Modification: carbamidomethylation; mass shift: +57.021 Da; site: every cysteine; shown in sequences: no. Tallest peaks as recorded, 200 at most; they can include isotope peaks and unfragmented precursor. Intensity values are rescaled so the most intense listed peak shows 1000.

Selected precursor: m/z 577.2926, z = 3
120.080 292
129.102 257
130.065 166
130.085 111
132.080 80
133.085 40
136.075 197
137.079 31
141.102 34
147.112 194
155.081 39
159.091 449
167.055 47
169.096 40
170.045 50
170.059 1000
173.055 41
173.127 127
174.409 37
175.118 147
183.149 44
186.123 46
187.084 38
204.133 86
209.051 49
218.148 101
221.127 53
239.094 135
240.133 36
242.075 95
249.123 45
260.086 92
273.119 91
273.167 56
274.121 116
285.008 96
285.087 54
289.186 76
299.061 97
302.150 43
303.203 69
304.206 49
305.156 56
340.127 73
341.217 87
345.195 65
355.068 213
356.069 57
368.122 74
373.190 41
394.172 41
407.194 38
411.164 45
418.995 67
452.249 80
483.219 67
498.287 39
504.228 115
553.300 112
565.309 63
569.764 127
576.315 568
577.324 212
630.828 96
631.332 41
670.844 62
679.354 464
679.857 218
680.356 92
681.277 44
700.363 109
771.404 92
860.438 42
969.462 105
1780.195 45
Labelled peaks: 175.12 (y1), 565.31 (y10++), 630.83 (y11++), 679.35 (y12++), 173.06 (b2), 260.09 (b3), 373.19 (y7-H2O++), 670.84 (y12-NH3++), 242.08 (b3-H2O), 631.33 (y11++ 13C), 679.86 (y12++ 13C), 680.36 (y12++ 13C2)
Proposed sequence: DGSLPMLRPMSEIAGR
P(correct): 0.90
Close rivals: nothing close
Mods: none
Precursor error: -5.3 ppm
Source protein: Alanine dehydrogenase (ald, A0A0K2G9F4)
Observed mass: 1728.856 Da
Stretches of unproven order: D1-G2, L7-G15

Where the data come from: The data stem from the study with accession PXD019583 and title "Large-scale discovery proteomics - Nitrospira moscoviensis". The sample material stems from Nitrospira moscoviensis. Experimental condition: run type: fraction series; strain: M-1; genome: NZ_CP011801.1; material: cells; medium: NOB mineral salts medium with nitrite; setting: membrane bioreactor, steady state; extract: soluble protein fraction, high pH reversed-phase fractionated; fraction: high pH fraction 8. The peptides result from digestion with trypsin. The mass spectrometer used for acquisition was Q Exactive.